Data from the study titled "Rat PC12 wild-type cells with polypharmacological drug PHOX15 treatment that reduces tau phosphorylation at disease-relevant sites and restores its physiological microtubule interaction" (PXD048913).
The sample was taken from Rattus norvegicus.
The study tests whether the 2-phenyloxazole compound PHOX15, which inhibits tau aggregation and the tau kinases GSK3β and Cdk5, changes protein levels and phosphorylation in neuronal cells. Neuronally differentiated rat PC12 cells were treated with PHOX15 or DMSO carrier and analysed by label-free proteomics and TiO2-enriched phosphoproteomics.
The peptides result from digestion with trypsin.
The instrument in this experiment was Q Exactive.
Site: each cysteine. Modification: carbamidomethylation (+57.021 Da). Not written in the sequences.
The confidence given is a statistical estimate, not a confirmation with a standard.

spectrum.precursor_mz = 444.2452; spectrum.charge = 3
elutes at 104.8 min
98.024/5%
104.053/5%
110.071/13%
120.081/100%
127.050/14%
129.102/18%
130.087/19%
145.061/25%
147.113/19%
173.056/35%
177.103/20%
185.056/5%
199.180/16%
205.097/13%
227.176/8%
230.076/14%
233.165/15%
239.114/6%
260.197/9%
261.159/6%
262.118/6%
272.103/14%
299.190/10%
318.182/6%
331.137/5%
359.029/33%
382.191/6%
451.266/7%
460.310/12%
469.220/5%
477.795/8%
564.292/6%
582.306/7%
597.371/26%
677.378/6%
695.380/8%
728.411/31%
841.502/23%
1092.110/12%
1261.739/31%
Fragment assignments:
| m/z | ion |
|---|---|
| 147.113 | y1 +K |
| 260.197 | y2 +L |
| 460.310 | y4 +TV |
| 597.371 | y5 +H |
| 299.190 | y5^2 |
| 728.411 | y6 +M |
| 841.502 | y7 +L |
| 477.795 | y8^2 +L |
| 173.056 | b2 +DG |
| 230.076 | b3 +G |
| 129.102 | y1-H2O |
| 130.087 | y1-NH3 |
| 145.061 | a2 |
| 177.103 | int(GF-CO) |
| 199.180 | int(LL-CO) |
| 205.097 | int(GF) |
| 227.176 | int(LL) |
| 233.165 | int(FL-CO) |
| 239.114 | int(HT) |
| 261.159 | int(FL) |
| 262.118 | int(GGF) |
| 318.182 | int(GFL) |
| 382.191 | int(LMH) |
| 451.266 | int(HTVL) |
| 469.220 | int(MHTV) |
| 104.053 | M immonium |
| 110.071 | H immonium |
| 120.081 | F immonium |
Rank 1: DGGFLLMHTVLK 99%
PTMs: none | Chemical formula: C61H99N15O16S | Calculated monoisotopic mass: 1329.7115 Da | Mass error: +1.7 ppm | Share of listed intensity explained: 77% | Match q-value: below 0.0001 | Protein: Fatty acid synthase (Fasn, P12785) | Residues whose order the peaks leave open: D1-G2, T9-V10